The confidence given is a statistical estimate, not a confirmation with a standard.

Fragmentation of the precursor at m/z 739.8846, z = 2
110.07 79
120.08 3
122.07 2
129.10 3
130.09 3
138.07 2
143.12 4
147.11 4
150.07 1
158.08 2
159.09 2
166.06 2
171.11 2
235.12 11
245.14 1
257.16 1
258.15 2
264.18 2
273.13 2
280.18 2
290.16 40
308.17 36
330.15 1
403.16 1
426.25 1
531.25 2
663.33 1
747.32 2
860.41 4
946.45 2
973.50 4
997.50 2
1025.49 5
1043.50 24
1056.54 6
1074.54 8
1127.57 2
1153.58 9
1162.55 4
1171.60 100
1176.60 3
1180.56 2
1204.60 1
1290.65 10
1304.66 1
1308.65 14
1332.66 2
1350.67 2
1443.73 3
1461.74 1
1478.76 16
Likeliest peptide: GIHPTIISESFQK plus a sodium ion in place of a proton (+21.982 Da), site not determined
Estimated probability: 90%
Close rivals: none
Source protein: T-complex protein 1 subunit delta (Cct4, P80315)
Location: 127-139
Measured neutral mass: 1477.755 Da
Fragment ions:
  110.07 immonium H
  120.08 immonium F
  129.10 y1-H2O
  130.09 y1-NH3
  143.12 a2
  147.11 y1
  171.11 b2
  235.12 internal HP
  257.16 y2-H2O
  258.15 y2-NH3
  280.18 a3
  290.16 b3-H2O
  308.17 b3
  663.33 internal PTIISE[+21.9819]
  747.32 y6
  860.41 y7
  973.50 y8
  1056.54 y9-H2O
  1074.54 y9
  1153.58 y10-H2O
  1171.60 y10
  1176.60 a11
  1204.60 b11
  1290.65 y11-H2O
  1304.66 a12
  1308.65 y11
  1332.66 b12
  1478.76 precursor

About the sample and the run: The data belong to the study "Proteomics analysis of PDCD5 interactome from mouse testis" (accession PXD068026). Source species: Mus musculus. Sample details: material: testis; genotype: wild type; extract: PDCD5 immunoprecipitate. Digest: trypsin. Analysis was carried out on Q Exactive Plus. The software merged each recognised isotope cluster into one peak at charge 1.